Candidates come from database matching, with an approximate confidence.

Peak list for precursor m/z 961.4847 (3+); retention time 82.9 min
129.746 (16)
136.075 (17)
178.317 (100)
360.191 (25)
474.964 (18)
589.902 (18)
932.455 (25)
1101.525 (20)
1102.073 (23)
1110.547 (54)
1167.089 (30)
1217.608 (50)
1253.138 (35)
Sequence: LTYATLEQVNSLHVEGGADAAGGPLWGR - tentative
Observed mass: 2881.432 Da
Peak labels:
* 136.075 = Imm-Y
* 360.191 = b3-H2O+
* 932.455 = y19++
* 1101.525 = y22-H2O++
* 1110.547 = y22++
* 1167.089 = y23++
* 1217.608 = y24++
* 1253.138 = y25++

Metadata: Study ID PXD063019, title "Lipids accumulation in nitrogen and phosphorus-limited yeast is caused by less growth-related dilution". Organisms in this study: Yarrowia lipolytica and Rhodotorula toruloides. Experimental condition: strain: IFO0880; material: cells; method: label-free data-dependent acquisition, Orbitrap Fusion Lumos. The peptides result from digestion with trypsin. MS/MS fragmentation: HCD.